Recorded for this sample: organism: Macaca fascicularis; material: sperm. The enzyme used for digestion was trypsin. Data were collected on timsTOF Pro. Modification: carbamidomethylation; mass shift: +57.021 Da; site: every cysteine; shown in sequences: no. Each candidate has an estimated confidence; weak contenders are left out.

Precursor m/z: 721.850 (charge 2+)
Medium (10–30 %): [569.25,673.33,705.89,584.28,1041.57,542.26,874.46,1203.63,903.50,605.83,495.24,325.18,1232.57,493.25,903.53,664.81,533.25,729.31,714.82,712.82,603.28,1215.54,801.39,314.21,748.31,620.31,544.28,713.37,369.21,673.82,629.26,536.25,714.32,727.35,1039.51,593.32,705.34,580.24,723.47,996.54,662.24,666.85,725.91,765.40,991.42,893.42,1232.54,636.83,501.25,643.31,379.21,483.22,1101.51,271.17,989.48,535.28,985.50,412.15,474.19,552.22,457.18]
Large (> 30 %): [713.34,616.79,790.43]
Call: PLNEDVNKQEEK (0.99)
Mods: none; Backbone bonds with an ion: 7 of 11; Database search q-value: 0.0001; Measured neutral mass: 1441.685 Da; Residues the ladder does not order: V6-K8, Q9-E10, E11-K12
Peak annotations: 533.25 y4 | 874.46 y7 | 989.48 y8 | 495.24 y8^2 | 1232.57 y10 | 616.79 y10^2 | 673.33 y11^2 | 325.18 b3 | 569.25 b5 | 584.28 b10^2 | 1101.51 y9-NH3 | 1215.54 y10-NH3 | 664.81 y11-NH3^2 | 552.22 b5-NH3 | 893.42 b8-NH3 | 713.34 precursor-NH3^2